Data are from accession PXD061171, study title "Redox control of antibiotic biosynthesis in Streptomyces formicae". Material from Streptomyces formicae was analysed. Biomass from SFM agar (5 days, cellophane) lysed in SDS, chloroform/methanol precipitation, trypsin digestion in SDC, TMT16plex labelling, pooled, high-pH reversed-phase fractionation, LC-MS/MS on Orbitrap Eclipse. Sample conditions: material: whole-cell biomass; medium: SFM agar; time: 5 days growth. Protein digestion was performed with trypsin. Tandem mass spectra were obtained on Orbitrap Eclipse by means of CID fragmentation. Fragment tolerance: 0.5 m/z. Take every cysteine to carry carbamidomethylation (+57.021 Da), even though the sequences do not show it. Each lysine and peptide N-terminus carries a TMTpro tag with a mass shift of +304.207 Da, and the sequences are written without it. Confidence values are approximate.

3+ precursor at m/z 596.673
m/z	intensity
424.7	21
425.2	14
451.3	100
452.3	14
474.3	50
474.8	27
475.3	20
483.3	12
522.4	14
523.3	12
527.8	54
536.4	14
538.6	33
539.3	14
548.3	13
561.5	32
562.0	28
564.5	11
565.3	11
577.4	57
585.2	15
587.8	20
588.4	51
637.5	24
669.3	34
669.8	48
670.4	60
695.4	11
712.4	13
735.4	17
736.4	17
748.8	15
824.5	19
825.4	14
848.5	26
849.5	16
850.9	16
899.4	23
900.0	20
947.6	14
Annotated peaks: b5^2+ 424.7; y1 451.3; y1 isotope 452.3; b6^2+ 474.3; b7^2+ 538.6; b9^2+ 669.8; y3-17 695.4; y3 712.4; b4 735.4; y4-17 824.5; b5 848.5; b5 isotope 849.5; b6 947.6
Sequences that fit:
- DTDVLVENFK: 90%
Modified residues: only the fixed ones | Theoretical neutral mass: 1786.9962 Da | Matched intensity: 37% | Backbone bonds with an ion: 5 of 9 | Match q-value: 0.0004 | Protein: CAIB/BAIF family protein (KY5_0316c, A0A291Q1H5) | Protein positions: 93-102 | Stretches of unproven order: D1-V4, N8-F9